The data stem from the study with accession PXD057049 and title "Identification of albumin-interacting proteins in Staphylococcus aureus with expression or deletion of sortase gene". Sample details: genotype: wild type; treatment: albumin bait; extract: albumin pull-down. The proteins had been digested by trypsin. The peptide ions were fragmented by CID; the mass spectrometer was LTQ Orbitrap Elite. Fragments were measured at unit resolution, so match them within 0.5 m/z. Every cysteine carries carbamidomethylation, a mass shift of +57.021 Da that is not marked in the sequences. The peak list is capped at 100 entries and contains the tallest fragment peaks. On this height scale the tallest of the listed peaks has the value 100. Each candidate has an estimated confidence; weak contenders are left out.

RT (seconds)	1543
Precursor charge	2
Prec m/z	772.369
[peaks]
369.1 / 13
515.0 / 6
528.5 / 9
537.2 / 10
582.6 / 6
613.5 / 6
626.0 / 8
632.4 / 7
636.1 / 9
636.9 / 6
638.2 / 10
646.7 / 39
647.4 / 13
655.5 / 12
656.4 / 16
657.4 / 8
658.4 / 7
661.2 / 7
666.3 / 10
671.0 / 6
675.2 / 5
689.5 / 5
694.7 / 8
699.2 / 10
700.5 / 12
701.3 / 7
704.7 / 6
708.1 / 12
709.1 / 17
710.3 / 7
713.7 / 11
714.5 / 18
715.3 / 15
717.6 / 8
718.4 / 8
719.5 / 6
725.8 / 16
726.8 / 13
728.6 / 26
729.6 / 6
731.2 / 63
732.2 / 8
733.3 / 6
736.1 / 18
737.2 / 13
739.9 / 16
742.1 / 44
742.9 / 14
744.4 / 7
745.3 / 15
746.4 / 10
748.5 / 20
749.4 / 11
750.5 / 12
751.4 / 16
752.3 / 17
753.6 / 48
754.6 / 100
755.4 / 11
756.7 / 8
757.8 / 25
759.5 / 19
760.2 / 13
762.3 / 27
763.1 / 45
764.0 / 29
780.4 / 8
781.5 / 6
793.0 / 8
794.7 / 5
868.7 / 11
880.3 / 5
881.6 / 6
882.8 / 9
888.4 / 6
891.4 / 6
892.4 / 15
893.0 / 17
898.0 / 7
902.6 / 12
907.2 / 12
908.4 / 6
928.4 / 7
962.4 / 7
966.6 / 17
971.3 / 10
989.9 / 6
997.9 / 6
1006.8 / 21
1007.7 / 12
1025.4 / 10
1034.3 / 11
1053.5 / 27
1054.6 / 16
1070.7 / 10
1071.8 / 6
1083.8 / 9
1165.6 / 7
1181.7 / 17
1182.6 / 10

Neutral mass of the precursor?
Result 1542.723 Da; calc: (m/z − 1.00728) × 2.

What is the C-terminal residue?
That is arginine (R).

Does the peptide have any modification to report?
No reportable modification.

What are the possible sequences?
SFQQSWNEYAKR - 99%

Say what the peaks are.
y4 (537.2), y5 (666.3), y6 (780.4), y7 (966.6), y8 (1053.5), y9 (1181.7), y10^2+ (655.5), y10-H2O^2+ (646.7), precursor-H2O^2+ (763.1), y8 13C (1054.6), y9 13C (1182.6)